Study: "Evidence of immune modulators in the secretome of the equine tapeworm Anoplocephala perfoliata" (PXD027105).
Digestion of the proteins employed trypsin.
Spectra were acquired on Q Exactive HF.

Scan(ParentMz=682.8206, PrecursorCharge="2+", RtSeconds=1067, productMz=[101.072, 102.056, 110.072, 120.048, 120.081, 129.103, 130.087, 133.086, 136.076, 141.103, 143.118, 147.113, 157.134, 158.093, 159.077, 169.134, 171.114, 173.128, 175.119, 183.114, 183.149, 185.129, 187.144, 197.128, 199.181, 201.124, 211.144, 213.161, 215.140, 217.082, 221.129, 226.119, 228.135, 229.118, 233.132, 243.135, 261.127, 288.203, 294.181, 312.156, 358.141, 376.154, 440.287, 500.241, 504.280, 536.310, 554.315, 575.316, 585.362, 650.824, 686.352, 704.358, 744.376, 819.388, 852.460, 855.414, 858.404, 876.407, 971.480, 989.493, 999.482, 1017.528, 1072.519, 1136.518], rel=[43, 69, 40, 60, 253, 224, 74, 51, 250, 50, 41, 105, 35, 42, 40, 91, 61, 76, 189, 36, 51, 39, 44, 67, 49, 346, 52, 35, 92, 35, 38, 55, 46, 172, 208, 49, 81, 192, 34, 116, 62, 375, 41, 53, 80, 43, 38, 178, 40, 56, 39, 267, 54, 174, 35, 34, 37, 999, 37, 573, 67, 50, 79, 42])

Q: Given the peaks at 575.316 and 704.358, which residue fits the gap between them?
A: The gap is 129.042, which matches glutamate (E), residue mass 129.043.

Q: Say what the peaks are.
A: Imm-E at 102.056, IG-CO internal at 143.118, y1-NH3 at 158.093, AS internal at 159.077, IG internal at 171.114, y1 at 175.119, a2 at 201.124, EL-CO internal at 215.140, SE internal at 217.082, b2 at 229.118, LM(ox)-CO internal at 233.132, EL internal at 243.135, LM(ox) internal at 261.127, y2 at 288.203, b3-CH4SO at 312.156, b3-H2O at 358.141, b3 at 376.154, y4 at 504.280, y5 at 575.316, precursor-CH4SO²⁺ at 650.824, y6-H2O at 686.352, y6 at 704.358, y7 at 819.388, y8-H2O at 858.404, y8 at 876.407, y9-H2O at 971.480, y9 at 989.493, y10 at 1136.518

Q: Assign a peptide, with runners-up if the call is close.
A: DLM(ox)IGN(deam)EASELR (secure)

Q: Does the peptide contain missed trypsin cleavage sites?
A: Missed sites: 0.

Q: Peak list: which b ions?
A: b2 and b3.